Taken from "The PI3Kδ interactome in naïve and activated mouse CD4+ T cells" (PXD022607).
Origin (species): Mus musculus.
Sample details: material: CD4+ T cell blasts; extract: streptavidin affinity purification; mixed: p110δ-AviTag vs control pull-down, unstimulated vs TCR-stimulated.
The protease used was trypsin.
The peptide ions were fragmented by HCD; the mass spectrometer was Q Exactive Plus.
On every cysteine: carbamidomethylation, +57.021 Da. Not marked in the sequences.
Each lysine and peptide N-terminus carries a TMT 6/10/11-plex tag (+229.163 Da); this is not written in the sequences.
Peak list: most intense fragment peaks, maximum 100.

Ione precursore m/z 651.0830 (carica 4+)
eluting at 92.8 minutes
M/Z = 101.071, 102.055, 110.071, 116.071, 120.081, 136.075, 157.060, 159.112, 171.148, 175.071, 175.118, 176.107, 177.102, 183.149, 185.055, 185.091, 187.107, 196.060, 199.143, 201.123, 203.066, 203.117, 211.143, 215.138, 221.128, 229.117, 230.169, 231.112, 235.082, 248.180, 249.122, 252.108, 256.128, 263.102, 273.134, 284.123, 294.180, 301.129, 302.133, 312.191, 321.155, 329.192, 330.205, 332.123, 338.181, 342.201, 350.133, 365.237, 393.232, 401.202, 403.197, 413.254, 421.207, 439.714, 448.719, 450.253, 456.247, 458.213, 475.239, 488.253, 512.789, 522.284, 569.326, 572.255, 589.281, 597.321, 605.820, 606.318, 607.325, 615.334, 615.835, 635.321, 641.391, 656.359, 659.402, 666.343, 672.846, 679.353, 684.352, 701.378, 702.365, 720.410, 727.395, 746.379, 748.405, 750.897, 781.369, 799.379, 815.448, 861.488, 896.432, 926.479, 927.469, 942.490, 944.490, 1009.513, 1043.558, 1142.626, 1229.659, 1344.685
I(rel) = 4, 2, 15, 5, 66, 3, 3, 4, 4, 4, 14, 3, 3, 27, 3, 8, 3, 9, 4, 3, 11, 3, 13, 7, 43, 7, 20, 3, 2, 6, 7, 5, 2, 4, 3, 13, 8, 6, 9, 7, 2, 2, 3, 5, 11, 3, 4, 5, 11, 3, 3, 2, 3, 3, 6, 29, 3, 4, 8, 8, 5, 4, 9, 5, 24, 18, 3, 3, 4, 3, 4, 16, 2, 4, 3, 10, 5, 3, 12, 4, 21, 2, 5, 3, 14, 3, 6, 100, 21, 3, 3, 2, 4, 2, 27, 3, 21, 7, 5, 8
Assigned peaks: 175.118 (y1 +R), 338.181 (y2 +Y), 475.239 (y3 +H), 589.281 (y4 +N), 702.365 (y5 +I), 815.448 (y6 +L), 944.490 (y7 +E), 1043.558 (y8 +V), 522.284 (y8^2), 1142.626 (y9 +V), 1229.659 (y10 +S), 615.334 (y10^2), 1344.685 (y11 +N[Deamidated]), 672.846 (y11^2), 746.379 (y12^2 +F), 393.232 (b1 +Y), 450.253 (b2 +G), 597.321 (b3 +F), 684.352 (b4 +S), 799.379 (b5 +D), 896.432 (b6 +P), 1009.513 (b7 +L), 321.155 (y2-NH3), 458.213 (y3-NH3), 572.255 (y4-NH3), 926.479 (y7-H2O), 927.469 (y7-NH3), 666.343 (b4-H2O), 781.369 (b5-H2O), 365.237 (a1), 569.326 (a3), 656.359 (a4), 159.112 (internal SV-CO), 171.148 (internal VV-CO), 175.071 (internal SD-CO), 183.149 (internal PL-CO), 185.055 (internal SD-H2O), 187.107 (internal SV), 199.143 (internal VV), 201.123 (internal VE-CO), 203.066 (internal SD), 211.143 (internal PL), 215.138 (internal LT), 221.128 (internal TF-CO), 229.117 (internal VE), 231.112 (internal TF-H2O), 249.122 (internal TF), 252.108 (internal NH), 263.102 (internal FN[Deamidated]), 273.134 (internal HY-CO), 284.123 (internal N[Deamidated]SV-H2O), 294.180 (internal PLT-H2O), 301.129 (internal HY), 302.133 (internal N[Deamidated]SV), 312.191 (internal PLT), 332.123 (internal FSD-H2O), 342.201 (internal VEL), 350.133 (internal FSD), 401.202 (internal N[Deamidated]SVV), 102.055 (Imm-E), 110.071 (Imm-H), 120.081 (Imm-F), 136.075 (Imm-Y), 230.169 (cleaved tag), 615.835 (y10^2 13C)
Suggested sequence: YGFSDPLTFN[Deamidated]SVVELINHYR
Probability correct: 0.99
PTMs: deamidation on N10; Molecular formula: C118[13C]4H178N27[15N]O35; Share of listed intensity explained: 82%; Bond coverage: 19 of 19; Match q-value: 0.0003; Species: Mus musculus; Precursor neutral mass: 2600.303 Da; Order not fixed by the main ion series: none